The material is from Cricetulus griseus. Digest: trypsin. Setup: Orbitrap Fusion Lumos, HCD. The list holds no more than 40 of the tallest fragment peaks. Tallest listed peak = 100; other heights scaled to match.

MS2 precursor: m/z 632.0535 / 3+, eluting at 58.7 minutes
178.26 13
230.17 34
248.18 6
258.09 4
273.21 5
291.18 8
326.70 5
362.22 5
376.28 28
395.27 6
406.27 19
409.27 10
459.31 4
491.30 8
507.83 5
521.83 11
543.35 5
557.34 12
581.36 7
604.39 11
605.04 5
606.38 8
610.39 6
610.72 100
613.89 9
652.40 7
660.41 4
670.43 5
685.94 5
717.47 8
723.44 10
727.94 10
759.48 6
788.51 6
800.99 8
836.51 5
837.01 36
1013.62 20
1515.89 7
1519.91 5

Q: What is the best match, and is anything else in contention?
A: (tmt)-M(ox)FK(tmt)PQALLDK(tmt) (confidence 99%)

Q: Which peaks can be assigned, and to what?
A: intact tag at 230.17, y1 at 376.28, y2 at 491.30, y3 at 604.39, precursor-CH4SO+++ at 610.72, y8++ at 685.94, y4 at 717.47, y9++ at 759.48, y5 at 788.51, y7 at 1013.62

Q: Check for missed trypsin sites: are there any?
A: No, none.

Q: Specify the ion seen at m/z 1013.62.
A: The peak at m/z 1013.62 is the ion y7, which here means the last 7 residues (PQALLDK), charge 1+.

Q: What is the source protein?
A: Fermitin family homolog 2 isoform X2 (Fermt2, A0A8C2QEF2), residues 247 to 256; number of other genes with the same peptide: 1.

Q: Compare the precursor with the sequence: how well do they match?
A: The theoretical m/z is 632.0528, which gives an error of +1.1 ppm.